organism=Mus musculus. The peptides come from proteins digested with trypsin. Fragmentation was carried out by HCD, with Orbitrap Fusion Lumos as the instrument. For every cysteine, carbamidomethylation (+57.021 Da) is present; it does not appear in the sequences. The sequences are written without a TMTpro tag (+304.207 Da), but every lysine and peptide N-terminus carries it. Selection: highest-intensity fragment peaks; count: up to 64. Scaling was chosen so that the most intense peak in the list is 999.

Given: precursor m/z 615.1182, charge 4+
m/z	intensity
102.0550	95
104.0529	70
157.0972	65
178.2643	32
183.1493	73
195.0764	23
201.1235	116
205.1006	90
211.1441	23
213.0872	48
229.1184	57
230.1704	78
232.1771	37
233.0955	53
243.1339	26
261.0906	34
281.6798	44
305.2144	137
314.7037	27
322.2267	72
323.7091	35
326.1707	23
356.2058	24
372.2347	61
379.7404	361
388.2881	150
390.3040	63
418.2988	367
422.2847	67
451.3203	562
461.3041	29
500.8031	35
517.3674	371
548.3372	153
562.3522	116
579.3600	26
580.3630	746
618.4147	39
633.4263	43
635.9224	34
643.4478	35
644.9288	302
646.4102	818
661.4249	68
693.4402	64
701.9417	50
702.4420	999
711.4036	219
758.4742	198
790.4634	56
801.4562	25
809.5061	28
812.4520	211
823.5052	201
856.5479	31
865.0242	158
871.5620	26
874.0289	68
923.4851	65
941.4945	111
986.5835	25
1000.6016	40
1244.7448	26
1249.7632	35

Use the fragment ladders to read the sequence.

Neutral precursor mass: 2456.444 Da, from m/z 615.1182 at charge 4+.

y-ion ladder, read starting at the C-terminus, from H2O plus a proton (19.018):
y1 451.3203: +432.3025 = K(+304.21)
y2 580.3630: +129.0427 = E
y3 711.4036: +131.0406 = M
y4 812.4520: +101.0484 = T
y5 941.4945: +129.0425 = E
Spacing between the final y ion and MH+: 1515.96 = residues not identified by this step

Beginning at a proton (1.007), read the b ions from the N-terminus:
b1 418.2988: +417.2915 = L/I with the terminal +304.21
b2 517.3674: +99.0686 = V
b3 646.4102: +129.0428 = E
b5 856.5479: +210.1377 = a gap (could be L/I + P, in either order)

The complement of y 941.4945 lies 660.42 from b 856.5479: residues not identified by this step

Combined: LVE[210.1377][660.42]ETMEK. These steps give only the mass of each gap. L = Leu or Ile.

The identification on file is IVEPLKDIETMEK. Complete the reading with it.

210.1377 = PL (calculated 210.137)
660.42 = K(tmtpro)DI (calculated 660.413)
Total: 2456.438 Da calculated, 2456.444 Da from the precursor.

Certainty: 0.99
Annotation: 702.4420: b7 2+, 646.4102: b3, 580.3630: y2, 451.3203: y1, 517.3674: b2, 418.2988: b1, 644.9288: b6 2+, 711.4036: y3, 812.4520: y4, 823.5052: b9 2+, 758.4742: int PLKD, 865.0242: b10-H2O 2+, 548.3372: int KD, 305.2144: cleaved tag, 201.1235: int VE-CO, 562.3522: y2-H2O, 941.4945: y5, 102.0550: Imm-E, 205.1006: int TM-CO, 183.1493: int PL-CO, 104.0529: Imm-M, 874.0289: b10 2+, 661.4249: int LKD, 923.4851: y5-H2O, 693.4402: b7-H2O 2+, 390.3040: a1, 229.1184: int VE, 790.4634: int KDIE, 233.0955: int TM, 281.6798: y2-H2O 2+, 1000.6016: int PLKDIE, 618.4147: a3, 643.4478: int PLK, 261.0906: int ME, 635.9224: b6-H2O 2+, 856.5479: b5, 871.5620: int PLKDI, 243.1339: int IE, 801.4562: y8 2+, 356.2058: y3 2+, 211.1441: int PL, 326.1707: int VEP